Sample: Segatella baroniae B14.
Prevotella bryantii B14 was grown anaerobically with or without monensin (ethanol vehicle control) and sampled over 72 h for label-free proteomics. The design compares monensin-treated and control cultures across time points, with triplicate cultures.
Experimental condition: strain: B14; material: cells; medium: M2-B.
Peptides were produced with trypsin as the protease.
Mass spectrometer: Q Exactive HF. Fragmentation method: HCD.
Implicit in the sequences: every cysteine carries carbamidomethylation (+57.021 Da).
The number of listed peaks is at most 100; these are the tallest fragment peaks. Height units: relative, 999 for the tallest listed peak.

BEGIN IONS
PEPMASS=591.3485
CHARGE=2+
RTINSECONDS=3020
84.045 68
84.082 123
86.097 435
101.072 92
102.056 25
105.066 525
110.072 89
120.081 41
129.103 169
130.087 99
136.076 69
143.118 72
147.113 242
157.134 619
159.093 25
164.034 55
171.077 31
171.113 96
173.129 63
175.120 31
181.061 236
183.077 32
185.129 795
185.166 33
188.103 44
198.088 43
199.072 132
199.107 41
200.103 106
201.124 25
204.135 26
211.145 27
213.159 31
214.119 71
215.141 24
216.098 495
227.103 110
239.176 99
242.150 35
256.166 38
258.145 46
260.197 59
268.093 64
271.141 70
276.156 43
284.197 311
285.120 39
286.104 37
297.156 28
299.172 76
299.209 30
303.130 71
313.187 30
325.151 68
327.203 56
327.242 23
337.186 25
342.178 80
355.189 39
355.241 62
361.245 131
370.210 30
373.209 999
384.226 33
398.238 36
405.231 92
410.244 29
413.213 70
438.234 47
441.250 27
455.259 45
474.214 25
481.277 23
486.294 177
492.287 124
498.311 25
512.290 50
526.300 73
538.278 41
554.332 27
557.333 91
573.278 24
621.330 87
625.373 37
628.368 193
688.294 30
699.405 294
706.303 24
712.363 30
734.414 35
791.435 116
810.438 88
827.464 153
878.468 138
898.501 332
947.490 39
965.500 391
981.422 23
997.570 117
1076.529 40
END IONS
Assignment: ALVAQAAALPEK [firm, 99%]
Mods: none; Chemical formula: C53H92N14O16; Monoisotopic mass: 1180.6816 Da; Error: +0.7 ppm; Explained intensity: 60%; Cleavages seen: 10 of 11; Protein's organism: Segatella baroniae; Measured neutral mass: 1180.682 Da; Stretches of unproven order: A1-L2
Labelled peaks: 147.11 -> y(1); 276.16 -> y(2); 373.21 -> y(3); 486.29 -> y(4); 557.33 -> y(5); 628.37 -> y(6); 699.41 -> y(7); 827.46 -> y(8); 898.50 -> y(9); 997.57 -> y(10); 185.13 -> b(2); 284.20 -> b(3); 554.33 -> b(6); 625.37 -> b(7); 129.10 -> y(1)-H2O; 130.09 -> y(1)-NH3; 258.15 -> y(2)-H2O; 810.44 -> y(8)-NH3; 405.23 -> y(8)-H2O^2+; 157.13 -> a(2); 143.12 -> internal VA-CO; 171.11 -> internal VA; 185.17 -> internal LV-CO; 199.11 -> internal PE-CO; 200.10 -> internal AQ; 211.15 -> internal LP; 213.16 -> internal LV; 214.12 -> internal AAA; 227.10 -> internal PE; 256.17 -> internal AAL; 271.14 -> internal AQA; 299.17 -> internal VAQ; 327.20 -> internal AAAL; 342.18 -> internal AQAA; 370.21 -> internal VAQA; 84.05 -> E-H2O immonium; 84.08 -> K-NH3 immonium; 86.10 -> L/I immonium; 101.07 -> Q immonium; 102.06 -> E immonium